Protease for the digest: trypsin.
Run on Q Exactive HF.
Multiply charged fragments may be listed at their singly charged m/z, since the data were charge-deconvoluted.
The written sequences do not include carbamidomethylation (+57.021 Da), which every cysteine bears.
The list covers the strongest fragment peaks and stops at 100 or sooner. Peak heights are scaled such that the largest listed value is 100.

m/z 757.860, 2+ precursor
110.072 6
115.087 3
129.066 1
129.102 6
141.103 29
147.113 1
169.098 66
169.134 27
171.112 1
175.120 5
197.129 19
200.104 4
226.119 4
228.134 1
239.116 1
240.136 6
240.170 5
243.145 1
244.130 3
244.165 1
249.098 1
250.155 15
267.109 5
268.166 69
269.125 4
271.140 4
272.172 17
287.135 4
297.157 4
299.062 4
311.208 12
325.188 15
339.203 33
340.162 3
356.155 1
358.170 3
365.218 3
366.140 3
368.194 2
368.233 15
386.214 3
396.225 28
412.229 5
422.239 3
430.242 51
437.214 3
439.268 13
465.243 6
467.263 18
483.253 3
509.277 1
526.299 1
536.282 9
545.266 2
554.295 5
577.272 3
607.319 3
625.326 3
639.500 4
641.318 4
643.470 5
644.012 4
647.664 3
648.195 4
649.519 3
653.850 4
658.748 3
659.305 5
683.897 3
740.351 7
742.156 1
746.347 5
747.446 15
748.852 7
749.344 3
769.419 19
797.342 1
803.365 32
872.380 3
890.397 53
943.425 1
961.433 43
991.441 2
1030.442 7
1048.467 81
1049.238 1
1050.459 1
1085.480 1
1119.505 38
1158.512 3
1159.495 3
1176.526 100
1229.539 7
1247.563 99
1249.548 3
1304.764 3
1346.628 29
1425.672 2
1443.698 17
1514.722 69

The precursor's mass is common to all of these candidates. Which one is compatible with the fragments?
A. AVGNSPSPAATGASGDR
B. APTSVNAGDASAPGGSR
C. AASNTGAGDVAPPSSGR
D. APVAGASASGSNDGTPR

The peptide is APVAGASASGSNDGTPR (D).

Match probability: 99%
Labelled peaks: 175.120 = y1 +R; 272.172 = y2 +P; 430.242 = y4 +GT; 545.266 = y5 +D; 659.305 = y6 +N; 746.347 = y7 +S; 803.365 = y8 +G; 890.397 = y9 +S; 961.433 = y10 +A; 1048.467 = y11 +S; 1119.505 = y12 +A; 1176.526 = y13 +G; 1247.563 = y14 +A; 1346.628 = y15 +V; 1443.698 = y16 +P; 169.098 = b2 +AP; 268.166 = b3 +V; 339.203 = b4 +A; 396.225 = b5 +G; 467.263 = b6 +A; 554.295 = b7 +S; 625.326 = b8 +A; 1085.480 = b13; 412.229 = y4-H2O; 872.380 = y9-H2O; 943.425 = y10-H2O; 1158.512 = y13-H2O; 1159.495 = y13-NH3; 1229.539 = y14-H2O; 1425.672 = y16-H2O; 250.155 = b3-H2O; 536.282 = b7-H2O; 607.319 = b8-H2O; 141.103 = a2; 240.170 = a3; 311.208 = a4; 439.268 = a6; 526.299 = a7; 748.852 = precursor-H2O^2+; 749.344 = precursor-NH3^2+; 1514.722 = precursor; 129.066 = AG internal; 169.134 = PV-CO internal; 171.112 = VA internal; 197.129 = PV internal; 200.104 = AGA internal; 228.134 = VAG internal; 287.135 = AGAS internal; 325.188 = PVAG internal